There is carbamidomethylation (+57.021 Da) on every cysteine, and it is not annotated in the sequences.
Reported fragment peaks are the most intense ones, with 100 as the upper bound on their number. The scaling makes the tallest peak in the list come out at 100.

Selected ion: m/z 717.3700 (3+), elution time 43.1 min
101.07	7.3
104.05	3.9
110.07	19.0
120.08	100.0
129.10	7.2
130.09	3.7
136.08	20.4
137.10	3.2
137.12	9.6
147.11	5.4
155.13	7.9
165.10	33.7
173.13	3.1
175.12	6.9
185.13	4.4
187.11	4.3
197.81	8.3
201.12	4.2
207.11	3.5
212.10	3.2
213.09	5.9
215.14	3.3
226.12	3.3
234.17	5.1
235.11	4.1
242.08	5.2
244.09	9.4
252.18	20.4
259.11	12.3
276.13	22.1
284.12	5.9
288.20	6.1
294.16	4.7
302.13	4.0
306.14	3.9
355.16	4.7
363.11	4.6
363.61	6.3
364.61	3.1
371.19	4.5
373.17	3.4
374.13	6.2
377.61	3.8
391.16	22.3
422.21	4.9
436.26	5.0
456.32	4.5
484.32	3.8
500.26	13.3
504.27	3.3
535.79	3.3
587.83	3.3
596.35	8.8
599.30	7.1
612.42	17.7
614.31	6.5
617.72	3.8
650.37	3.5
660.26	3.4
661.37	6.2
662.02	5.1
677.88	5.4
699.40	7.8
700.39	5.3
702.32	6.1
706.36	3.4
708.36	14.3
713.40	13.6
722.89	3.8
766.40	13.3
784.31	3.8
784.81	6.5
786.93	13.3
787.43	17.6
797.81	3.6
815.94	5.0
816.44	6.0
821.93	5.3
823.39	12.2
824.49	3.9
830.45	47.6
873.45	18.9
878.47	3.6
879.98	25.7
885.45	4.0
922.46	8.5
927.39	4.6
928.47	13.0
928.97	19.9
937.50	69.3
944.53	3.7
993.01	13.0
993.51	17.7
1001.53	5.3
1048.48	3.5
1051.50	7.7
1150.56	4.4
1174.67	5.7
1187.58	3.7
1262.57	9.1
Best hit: FQDVSFAYPNRPDRPVLK picked at isotope +1 (strong)
Theoretical neutral mass: 2148.1116 Da | Share of listed intensity explained: 51% | Taxon: Homo sapiens | Residues the ladder does not order: P9-R11, P12-D13, P15-L17
Fragment assignments: Imm-Q = 101.07 | Imm-F = 120.08 | y1-18 = 129.10 | y1-17 = 130.09 | Imm-Y = 136.08 | y1 = 147.11 | int(VS) = 187.11 | int(SF-28) = 207.11 | int(PN) = 212.10 | int(PD) = 213.09 | int(SF) = 235.11 | int(QD) = 244.09 | b2-17 = 259.11 | b2 = 276.13 | int(DVS-18) = 284.12 | int(DVS) = 302.13 | int(SFA) = 306.14 | b3-17 = 374.13 | b3 = 391.16 | y4 = 456.32 | y10-17^2 = 587.83 | y10^2 = 596.35 | y5 = 612.42 | y11^2 = 677.88 | y12^2 = 713.40 | y13^2 = 786.93 | y13^2 iso1 = 787.43 | y14-17^2 = 821.93 | y7 = 824.49 | y14^2 = 830.45 | y15^2 = 879.98 | y16^2 = 937.50 | y17^2 = 1001.53 | y10-17 = 1174.67

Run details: Sample: Homo sapiens. Protein digestion was performed with trypsin. Tandem mass spectra were obtained by HCD.